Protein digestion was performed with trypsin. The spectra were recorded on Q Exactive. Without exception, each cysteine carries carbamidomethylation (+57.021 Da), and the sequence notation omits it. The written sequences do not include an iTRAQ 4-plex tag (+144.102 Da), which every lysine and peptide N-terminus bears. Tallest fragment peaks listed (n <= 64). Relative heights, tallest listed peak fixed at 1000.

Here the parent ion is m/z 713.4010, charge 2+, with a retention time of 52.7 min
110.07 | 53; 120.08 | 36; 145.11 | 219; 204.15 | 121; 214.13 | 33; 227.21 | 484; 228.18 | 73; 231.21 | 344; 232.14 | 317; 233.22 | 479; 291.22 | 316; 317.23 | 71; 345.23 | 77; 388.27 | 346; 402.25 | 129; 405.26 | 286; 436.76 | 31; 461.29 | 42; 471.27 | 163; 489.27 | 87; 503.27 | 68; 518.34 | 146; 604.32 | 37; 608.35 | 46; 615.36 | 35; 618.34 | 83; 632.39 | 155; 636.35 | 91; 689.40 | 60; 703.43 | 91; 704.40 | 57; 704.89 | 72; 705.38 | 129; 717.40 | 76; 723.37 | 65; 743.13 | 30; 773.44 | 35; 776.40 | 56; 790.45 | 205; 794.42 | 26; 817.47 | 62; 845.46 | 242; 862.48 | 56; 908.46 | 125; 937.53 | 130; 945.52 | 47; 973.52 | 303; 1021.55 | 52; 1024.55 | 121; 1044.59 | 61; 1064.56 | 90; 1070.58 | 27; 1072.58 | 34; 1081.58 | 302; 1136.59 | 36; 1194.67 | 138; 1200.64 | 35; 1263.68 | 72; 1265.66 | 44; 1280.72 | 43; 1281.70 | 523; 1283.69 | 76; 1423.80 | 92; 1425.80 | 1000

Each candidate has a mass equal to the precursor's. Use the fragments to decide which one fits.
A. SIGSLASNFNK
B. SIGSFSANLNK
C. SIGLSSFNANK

B

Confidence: 99%
Peak identities: 291.22 is y1; 405.26 is y2; 518.34 is y3; 632.39 is y4; 790.45 is y6; 937.53 is y7; 1024.55 is y8; 1081.58 is y9; 1194.67 is y10; 232.14 is b1; 345.23 is b2; 402.25 is b3; 636.35 is b5; 794.42 is b7; 908.46 is b8; 1021.55 is b9; 615.36 is y4-NH3; 1064.56 is y9-NH3; 471.27 is b4-H2O; 618.34 is b5-H2O; 705.38 is b6-H2O; 776.40 is b7-H2O; 204.15 is a1; 317.23 is a2; 608.35 is a5; 704.89 is parent-NH3^2; 1425.80 is parent; 120.08 is imm F; 145.11 is tag ion
Likely interfering peptide: RSDTLQQVQTALQHPK/3 at m/z 713.40, with 388.27 is y2; 503.27 is b3; 604.32 is b4; 717.40 is b5; 845.46 is b6; 973.52 is b7; 1200.64 is b9